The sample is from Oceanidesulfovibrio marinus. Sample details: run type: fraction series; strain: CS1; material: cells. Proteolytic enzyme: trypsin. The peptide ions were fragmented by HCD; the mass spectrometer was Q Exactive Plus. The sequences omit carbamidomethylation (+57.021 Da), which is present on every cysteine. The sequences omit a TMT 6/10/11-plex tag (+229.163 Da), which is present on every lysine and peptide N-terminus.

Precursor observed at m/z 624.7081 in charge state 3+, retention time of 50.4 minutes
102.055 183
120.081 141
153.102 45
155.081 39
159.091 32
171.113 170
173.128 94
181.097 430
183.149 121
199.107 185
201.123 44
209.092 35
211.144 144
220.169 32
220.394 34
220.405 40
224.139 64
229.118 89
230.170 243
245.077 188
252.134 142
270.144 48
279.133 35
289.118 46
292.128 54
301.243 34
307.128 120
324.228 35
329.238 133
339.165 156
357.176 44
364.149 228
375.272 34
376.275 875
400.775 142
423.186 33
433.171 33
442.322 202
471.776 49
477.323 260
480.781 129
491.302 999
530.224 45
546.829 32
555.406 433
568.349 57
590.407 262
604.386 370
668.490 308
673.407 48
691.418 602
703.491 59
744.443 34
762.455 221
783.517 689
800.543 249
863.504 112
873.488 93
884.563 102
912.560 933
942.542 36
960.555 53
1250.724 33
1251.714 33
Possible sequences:
1) VLLLDEPTASLDK (confidence 0.99)
PTMs: only the fixed ones
Calculated monoisotopic mass: 1871.1021 Da
Bonds covered: 12 of 12
Observed mass: 1871.102 Da
Residues the ladder does not order: none
Assigned peaks:
| m/z | ion |
|---|---|
| 491.30 | y2 |
| 912.56 | b6 |
| 376.28 | y1 |
| 783.52 | b5 |
| 691.42 | y4 |
| 555.41 | b3 |
| 181.10 | internal PT-H2O |
| 604.39 | y3 |
| 668.49 | b4 |
| 230.17 | cleaved tag |
| 762.46 | y5 |
| 442.32 | b2 |
| 245.08 | internal DE |
| 199.11 | internal PT |
| 102.06 | imm E |
| 171.11 | internal PT-CO |
| 252.13 | internal PTA-H2O |
| 329.24 | b1 |
| 480.78 | y7++ |
| 863.50 | y6 |
| 884.56 | a6 |
| 173.13 | internal SL-CO |
| 229.12 | internal LD |
| 960.56 | y7 |
| 471.78 | y7-H2O++ |
| 673.41 | y4-H2O |
| 270.14 | internal PTA |
| 357.18 | internal PTAS |
| 201.12 | internal SL |
| 942.54 | y7-H2O |
| 301.24 | a1 |
| 744.44 | y5-H2O |
| 1250.72 | b10-H2O |